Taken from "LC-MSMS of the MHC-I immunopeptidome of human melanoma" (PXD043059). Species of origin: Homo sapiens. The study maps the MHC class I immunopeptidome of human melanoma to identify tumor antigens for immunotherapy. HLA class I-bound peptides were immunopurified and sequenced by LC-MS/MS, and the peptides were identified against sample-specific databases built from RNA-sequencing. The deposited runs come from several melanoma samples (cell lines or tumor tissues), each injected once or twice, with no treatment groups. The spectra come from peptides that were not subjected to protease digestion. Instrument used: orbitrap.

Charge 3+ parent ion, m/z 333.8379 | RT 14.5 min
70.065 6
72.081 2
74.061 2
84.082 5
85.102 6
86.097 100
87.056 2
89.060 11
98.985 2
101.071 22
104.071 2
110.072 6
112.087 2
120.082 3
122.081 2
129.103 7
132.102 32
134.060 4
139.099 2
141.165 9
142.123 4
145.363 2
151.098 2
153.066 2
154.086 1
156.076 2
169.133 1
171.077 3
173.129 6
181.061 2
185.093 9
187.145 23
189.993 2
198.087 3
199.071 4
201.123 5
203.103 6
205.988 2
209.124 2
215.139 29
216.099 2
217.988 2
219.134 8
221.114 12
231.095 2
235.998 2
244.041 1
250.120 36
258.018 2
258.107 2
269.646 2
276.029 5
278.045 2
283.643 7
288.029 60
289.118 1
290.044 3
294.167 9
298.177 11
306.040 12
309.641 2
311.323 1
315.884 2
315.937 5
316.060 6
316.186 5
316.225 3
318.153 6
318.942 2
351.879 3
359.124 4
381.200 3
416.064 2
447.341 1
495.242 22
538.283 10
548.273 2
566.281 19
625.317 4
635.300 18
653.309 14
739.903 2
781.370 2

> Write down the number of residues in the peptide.
9 residues.

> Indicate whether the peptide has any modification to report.
Modifications to report: none.

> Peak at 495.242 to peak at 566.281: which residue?
Taking the difference yields 71.039, in agreement with alanine (A), residue mass 71.037.

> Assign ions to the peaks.
132.102,y1
219.134,y2
294.167,b2
381.200,b3
495.242,b4
566.281,b5
283.643,b5^2
653.309,b6
781.370,b7
201.123,y2-18
548.273,b5-18
635.300,b6-18
318.153,b6-18^2
538.283,a5
625.317,a6
86.097,Imm-L/I
87.056,Imm-N
101.071,Imm-Q
110.072,Imm-H
112.087,Imm-R-17

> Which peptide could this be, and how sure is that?
RHSNASQSL [high, 99%]

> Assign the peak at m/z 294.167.
m/z 294.167 is labelled b2, which refers to the first 2 residues (RH), charge 1+.